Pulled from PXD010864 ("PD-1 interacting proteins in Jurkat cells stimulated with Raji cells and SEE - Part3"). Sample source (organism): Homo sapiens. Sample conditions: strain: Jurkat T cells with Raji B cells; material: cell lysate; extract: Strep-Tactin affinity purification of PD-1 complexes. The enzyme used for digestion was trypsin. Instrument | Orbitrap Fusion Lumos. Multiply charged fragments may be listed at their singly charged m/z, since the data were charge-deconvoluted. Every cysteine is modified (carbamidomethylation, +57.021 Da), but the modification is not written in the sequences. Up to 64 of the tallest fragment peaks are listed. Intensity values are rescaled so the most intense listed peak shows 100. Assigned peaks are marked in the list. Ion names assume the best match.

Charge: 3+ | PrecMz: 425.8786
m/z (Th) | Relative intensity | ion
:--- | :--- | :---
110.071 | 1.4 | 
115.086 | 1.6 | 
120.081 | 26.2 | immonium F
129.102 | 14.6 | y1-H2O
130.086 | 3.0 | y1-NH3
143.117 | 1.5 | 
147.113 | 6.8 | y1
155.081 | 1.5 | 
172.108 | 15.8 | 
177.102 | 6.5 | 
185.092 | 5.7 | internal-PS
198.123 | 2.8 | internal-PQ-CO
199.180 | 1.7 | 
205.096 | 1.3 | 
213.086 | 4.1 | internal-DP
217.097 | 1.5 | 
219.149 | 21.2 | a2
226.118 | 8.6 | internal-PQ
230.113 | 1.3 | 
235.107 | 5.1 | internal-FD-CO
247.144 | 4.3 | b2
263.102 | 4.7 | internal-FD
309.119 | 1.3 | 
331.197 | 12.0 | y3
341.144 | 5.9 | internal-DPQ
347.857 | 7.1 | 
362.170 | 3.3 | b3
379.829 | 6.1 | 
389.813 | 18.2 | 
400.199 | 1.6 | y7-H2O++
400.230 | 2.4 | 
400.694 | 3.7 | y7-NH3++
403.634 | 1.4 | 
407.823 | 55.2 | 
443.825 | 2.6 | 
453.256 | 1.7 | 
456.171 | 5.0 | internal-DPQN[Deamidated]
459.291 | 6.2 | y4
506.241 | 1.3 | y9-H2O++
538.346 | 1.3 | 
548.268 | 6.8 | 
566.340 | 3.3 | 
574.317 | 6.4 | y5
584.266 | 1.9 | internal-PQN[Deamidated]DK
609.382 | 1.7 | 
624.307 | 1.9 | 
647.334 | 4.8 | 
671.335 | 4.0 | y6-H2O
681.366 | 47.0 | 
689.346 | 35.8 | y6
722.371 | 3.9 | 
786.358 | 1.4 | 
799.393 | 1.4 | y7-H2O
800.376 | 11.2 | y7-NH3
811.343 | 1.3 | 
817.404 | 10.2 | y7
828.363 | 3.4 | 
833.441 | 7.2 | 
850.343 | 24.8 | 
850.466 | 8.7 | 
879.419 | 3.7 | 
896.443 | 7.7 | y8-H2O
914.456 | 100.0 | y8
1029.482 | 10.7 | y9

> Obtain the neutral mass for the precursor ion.
1274.614 Da, obtained as 3 × (m/z − 1.00728).

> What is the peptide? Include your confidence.
VFDPQN[Deamidated]DKPSK
Est. probability: 0.99

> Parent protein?
Actin-related protein 2/3 complex subunit 3 (ARPC3, O15145), residues 148 to 158.